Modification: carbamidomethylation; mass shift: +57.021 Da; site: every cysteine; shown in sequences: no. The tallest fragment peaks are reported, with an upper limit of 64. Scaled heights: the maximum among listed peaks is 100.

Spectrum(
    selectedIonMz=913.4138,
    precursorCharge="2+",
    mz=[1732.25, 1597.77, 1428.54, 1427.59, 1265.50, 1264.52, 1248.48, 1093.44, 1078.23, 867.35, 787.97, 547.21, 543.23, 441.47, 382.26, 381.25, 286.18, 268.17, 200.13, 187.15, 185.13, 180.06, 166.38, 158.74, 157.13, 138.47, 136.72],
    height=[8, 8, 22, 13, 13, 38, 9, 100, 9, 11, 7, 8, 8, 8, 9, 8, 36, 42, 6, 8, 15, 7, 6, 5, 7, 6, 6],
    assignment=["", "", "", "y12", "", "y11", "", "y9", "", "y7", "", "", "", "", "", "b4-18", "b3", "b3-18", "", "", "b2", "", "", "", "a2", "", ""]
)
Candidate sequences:
- AITIYGNPENCTNACK [90%]
Mods: only the fixed ones; Explained intensity: 64%; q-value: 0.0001; Neutral mass: 1824.813 Da

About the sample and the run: The study covers Spodoptera frugiperda and Trichoplusia ni. Experimental condition: strain: High Five; material: cells; extract: tryptic peptides, high pH reversed-phase prefractionated; method: MaxQuant Andromeda peak list, HCD FTMS. Cleaved with trypsin. Processing: isotope clusters collapsed and converted to charge 1; other peaks left as measured.